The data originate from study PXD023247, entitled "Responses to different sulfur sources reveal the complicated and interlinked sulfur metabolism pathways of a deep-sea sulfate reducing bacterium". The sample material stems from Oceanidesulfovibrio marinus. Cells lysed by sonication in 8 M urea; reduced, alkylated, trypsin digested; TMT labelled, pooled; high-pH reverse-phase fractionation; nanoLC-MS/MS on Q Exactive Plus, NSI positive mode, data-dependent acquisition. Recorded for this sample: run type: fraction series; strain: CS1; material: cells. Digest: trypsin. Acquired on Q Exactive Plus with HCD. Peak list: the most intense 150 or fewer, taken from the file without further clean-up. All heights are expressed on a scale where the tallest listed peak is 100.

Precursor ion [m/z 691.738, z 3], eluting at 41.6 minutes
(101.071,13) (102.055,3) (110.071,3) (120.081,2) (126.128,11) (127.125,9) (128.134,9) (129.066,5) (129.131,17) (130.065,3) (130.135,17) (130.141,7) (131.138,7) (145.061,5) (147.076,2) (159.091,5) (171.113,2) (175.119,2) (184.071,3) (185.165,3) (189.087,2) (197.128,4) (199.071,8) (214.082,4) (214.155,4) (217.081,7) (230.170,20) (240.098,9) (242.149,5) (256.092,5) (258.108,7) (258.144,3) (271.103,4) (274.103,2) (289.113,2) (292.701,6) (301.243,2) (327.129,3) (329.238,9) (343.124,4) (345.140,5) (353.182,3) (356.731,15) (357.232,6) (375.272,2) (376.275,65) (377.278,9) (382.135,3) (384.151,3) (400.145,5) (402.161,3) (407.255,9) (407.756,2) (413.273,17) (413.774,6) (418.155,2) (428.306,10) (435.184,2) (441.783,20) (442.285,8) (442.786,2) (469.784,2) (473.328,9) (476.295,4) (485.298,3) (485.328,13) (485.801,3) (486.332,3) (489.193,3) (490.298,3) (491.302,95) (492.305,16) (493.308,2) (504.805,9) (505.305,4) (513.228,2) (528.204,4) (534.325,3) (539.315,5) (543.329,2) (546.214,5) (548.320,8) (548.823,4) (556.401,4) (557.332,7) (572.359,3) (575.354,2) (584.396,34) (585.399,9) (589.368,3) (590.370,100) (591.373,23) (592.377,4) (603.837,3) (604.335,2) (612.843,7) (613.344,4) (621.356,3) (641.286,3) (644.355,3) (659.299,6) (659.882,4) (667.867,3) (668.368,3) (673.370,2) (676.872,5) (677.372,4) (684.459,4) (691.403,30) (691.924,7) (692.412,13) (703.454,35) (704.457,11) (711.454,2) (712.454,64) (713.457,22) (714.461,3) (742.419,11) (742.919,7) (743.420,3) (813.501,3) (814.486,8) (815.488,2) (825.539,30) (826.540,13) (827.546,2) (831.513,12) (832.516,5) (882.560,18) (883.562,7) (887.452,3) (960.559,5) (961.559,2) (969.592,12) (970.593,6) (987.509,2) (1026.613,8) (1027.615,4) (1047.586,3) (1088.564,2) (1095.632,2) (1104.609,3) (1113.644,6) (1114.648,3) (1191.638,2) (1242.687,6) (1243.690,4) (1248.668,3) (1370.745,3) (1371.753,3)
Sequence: (tmt)-VVGVQLGSGSEQLVDK(tmt)
Estimated probability: 99%
Modifications: a TMT 6/10/11-plex tag on the N-terminus and a TMT 6/10/11-plex tag on K16 | Explained intensity: 71% | Backbone bonds with an ion: 15 of 15 | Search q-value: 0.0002 | Protein match: Amino acid ABC transporter substrate-binding protein (E8L03_01745, A0ABX6NAW2) | Taxon: Oceanidesulfovibrio marinus | Neutral mass: 2072.192 Da | Residues the ladder does not order: none
Assignments:
590.370 y3
491.302 y2
376.275 y1
712.454 b5
703.454 y4
584.396 b4
825.539 b6
591.373 y3 M+1
713.457 b5 M+1
230.170 tag ion
882.560 b7
130.135 tag reporter
129.131 tag reporter
492.305 y2 M+1
485.328 b3
101.071 imm Q
826.540 b6 M+1
969.592 b8
831.513 y5
126.128 tag reporter
704.457 y4 M+1
428.306 b2
128.134 tag reporter
585.399 b4 M+1
127.125 tag reporter
377.278 y1 M+1
240.098 int EQ-H2O
329.238 b1
407.255 y5-H2O 2+
1026.613 b9
199.071 int SE-H2O
814.486 y5-NH3
130.141 tag reporter
217.081 int SE
258.108 int EQ
883.562 b7 M+1
131.138 tag reporter
1242.687 b11
970.593 b8 M+1
1113.644 b10
242.149 int QL
345.140 int SEQ
832.516 y5 M+1
960.559 y6
256.092 int GSE-H2O
145.061 int GS
214.155 int QL-CO
592.377 y3 M+2
1243.690 b11 M+1
1027.615 b9 M+1
556.401 a4
684.459 a5
102.055 imm E
813.501 y5-H2O
1370.745 b12
1114.648 b10 M+1
1047.586 y7
714.461 b5 M+2
327.129 int SEQ-H2O
258.144 int LGS
1104.609 y8
486.332 b3 M+1
1248.668 y10
402.161 int GSEQ
572.359 y3-H2O
1371.753 b12 M+1
815.488 y5-NH3 M+1
961.559 y6 M+1
289.113 int GSGS
189.087 int SE-CO
827.546 b6 M+2
301.243 a1
274.103 int GSE
171.113 int LG
407.756 y5-H2O 2+ M+1
493.308 y2 M+2
1095.632 b10-H2O
1191.638 y9